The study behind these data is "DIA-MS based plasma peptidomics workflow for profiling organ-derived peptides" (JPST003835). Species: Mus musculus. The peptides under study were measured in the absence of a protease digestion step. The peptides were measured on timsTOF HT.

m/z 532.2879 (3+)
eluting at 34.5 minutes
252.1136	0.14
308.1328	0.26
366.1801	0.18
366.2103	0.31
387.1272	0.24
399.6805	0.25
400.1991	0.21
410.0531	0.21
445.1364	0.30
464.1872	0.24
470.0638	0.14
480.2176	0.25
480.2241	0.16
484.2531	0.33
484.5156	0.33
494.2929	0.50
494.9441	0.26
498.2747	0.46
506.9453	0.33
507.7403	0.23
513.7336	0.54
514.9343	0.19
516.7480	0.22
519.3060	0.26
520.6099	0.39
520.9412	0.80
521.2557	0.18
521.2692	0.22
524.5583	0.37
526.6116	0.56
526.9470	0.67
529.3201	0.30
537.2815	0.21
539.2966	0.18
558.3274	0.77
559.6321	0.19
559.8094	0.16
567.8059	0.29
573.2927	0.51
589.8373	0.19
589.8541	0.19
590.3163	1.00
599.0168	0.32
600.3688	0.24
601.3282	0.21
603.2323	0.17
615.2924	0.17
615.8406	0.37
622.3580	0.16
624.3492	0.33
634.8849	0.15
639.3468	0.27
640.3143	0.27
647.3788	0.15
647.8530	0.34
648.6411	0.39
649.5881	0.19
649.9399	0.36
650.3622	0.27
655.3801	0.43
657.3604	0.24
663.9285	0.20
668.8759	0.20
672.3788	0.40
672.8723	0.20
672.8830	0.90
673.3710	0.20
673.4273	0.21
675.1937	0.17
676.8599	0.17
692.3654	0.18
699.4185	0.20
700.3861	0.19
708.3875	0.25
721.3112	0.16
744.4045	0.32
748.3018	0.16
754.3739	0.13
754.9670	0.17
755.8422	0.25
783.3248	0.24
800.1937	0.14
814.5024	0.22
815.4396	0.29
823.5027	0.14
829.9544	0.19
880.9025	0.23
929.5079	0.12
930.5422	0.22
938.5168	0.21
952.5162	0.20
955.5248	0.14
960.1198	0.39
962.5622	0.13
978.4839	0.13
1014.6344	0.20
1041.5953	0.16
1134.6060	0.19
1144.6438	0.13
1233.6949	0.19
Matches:
- NHLDYRPVALLFH (confidence 99%)
Mass error: +0.2 ppm
Bond coverage: 7 of 12
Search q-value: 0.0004
Peak annotations: 529.3201 y4 | 699.4185 y6 | 558.3274 y9++ | 615.8406 y10++ | 672.3788 y11++ | 252.1136 b2 | 480.2176 b4 | 400.1991 b6++ | 590.3163 b10++ | 978.4839 b8-NH3 | 526.6116 precursor-NH3+++ | 526.9470 precursor-NH3+++ isotope